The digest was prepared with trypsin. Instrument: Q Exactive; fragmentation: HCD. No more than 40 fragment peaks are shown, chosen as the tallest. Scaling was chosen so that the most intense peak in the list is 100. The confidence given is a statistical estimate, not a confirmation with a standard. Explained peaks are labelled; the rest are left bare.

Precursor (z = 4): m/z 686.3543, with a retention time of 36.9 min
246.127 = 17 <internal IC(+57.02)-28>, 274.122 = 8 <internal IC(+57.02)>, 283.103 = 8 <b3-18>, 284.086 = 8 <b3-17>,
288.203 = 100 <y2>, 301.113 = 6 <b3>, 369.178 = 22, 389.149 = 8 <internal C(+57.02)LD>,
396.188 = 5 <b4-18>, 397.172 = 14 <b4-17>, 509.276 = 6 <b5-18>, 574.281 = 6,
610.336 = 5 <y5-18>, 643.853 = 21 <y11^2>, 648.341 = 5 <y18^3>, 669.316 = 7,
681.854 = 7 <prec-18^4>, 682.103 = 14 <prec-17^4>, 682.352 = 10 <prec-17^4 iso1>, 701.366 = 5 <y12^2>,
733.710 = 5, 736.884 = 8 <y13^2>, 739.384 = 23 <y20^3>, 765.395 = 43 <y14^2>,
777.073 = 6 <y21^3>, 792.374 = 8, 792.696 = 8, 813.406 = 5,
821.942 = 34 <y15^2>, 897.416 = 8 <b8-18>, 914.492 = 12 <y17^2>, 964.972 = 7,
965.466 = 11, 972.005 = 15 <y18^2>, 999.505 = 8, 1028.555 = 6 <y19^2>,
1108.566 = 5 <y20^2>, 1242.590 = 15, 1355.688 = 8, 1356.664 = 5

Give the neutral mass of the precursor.
2741.388 Da, the result of (m/z minus 1.00728) times 4.

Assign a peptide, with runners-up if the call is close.
QGDLIC(+57.02)LDGKLGADGNALFRQPDLR
P(correct): 0.99

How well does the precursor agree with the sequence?
The calculated value is m/z 686.3553, and the resulting error is -1.4 ppm.